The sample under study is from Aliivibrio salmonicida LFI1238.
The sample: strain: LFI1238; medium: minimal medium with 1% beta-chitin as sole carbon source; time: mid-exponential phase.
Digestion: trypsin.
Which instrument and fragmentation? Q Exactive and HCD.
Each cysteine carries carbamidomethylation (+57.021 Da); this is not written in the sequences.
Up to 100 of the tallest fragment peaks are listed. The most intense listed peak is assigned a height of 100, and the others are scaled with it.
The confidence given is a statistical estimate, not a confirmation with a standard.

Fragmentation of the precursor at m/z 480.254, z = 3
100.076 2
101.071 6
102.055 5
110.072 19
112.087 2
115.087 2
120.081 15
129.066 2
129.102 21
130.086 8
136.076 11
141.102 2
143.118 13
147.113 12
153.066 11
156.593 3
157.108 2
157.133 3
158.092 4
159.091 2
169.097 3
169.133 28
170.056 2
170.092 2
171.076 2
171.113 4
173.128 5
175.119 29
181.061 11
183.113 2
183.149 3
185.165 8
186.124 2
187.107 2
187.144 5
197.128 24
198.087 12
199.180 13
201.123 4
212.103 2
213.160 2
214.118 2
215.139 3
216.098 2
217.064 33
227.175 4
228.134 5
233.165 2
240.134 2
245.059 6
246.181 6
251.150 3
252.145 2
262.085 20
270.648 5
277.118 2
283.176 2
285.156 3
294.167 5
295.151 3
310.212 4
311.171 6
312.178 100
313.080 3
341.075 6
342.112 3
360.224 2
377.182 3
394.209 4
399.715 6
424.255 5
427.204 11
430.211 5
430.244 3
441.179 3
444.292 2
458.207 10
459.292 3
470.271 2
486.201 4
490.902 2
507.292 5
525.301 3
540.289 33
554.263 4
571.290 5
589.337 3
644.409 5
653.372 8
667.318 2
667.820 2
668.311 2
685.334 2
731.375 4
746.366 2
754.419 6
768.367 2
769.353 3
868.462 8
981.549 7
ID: M(+15.99)NPVINTILDHR
Estimated confidence: 99%
Mods: oxidation on M1; Calculated monoisotopic mass: 1437.7398 Da; Explained intensity: 63%; Backbone bonds with an ion: 9 of 11; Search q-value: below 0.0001; From protein: NADPH-flavin oxidoreductase (frp, B6EPX0); Protein's organism: Aliivibrio salmonicida
Peak identities: 110.072 = immonium H, 112.087 = immonium R-NH3, 156.593 = y2++, 157.108 = y1-H2O+, 158.092 = y1-NH3+, 169.133 = int PV-CO, 175.119 = y1+, 185.165 = int VI-CO, 187.144 = int TI-CO, 197.128 = int PV, 198.087 = b2-CH4SO+, 199.180 = int IL-CO, 212.103 = int NP, 213.160 = int VI, 215.139 = int TI, 216.098 = int NT, 227.175 = int IL, 228.134 = int IN, 245.059 = b2-NH3+, 262.085 = b2+, 270.648 = y4++, 294.167 = y2-H2O+, 295.151 = y2-NH3+, 310.212 = int PVI, 311.171 = int NPV, 312.178 = y2+, 342.112 = b3-NH3+, 394.209 = b4-CH4SO+, 424.255 = int NPVI, 427.204 = y3+, 430.211 = a4+, 441.179 = b4-NH3+, 458.207 = b4+, 507.292 = b5-CH4SO+, 525.301 = int PVINT, 540.289 = y4+, 554.263 = b5-NH3+, 571.290 = b5+, 589.337 = y10++, 653.372 = y5+, 667.318 = b6-H2O+, 668.311 = b6-NH3+, 685.334 = b6+, 754.419 = y6+, 768.367 = b7-H2O+, 769.353 = b7-NH3+, 868.462 = y7+, 981.549 = y8+